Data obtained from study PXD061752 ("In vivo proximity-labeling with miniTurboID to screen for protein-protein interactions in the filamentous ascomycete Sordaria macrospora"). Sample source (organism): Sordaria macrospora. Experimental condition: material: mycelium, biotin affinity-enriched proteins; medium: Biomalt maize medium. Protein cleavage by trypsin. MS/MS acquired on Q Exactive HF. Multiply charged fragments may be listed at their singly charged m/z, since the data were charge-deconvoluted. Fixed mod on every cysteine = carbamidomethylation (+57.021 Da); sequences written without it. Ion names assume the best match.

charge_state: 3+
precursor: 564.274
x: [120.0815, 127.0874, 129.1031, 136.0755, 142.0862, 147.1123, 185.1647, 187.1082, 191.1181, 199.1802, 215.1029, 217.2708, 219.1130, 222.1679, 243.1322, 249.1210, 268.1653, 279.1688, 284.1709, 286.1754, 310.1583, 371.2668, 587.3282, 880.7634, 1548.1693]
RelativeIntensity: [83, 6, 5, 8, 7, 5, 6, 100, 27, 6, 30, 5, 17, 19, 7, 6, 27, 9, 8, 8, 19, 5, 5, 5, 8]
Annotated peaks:
147.11	y1 +K
284.17	y2 +H
587.33	y5 +GVF
215.10	b2 +DV
129.10	y1-H2O
187.11	a2
191.12	AF-CO internal
219.11	AF internal
120.08	imm(F)
Ranking:
  DVAFEVDNVDGVFHK [very likely, 90%]
Modified residues: none | Molecular formula: C76H111N19O25 | Theoretical neutral mass: 1689.7999 Da | Share of listed intensity explained: 65% | Protein: 4-hydroxyphenylpyruvate dioxygenase (SMACR_02511, A0A8S8ZMY4) | Location: 125-139 | Species: Sordaria macrospora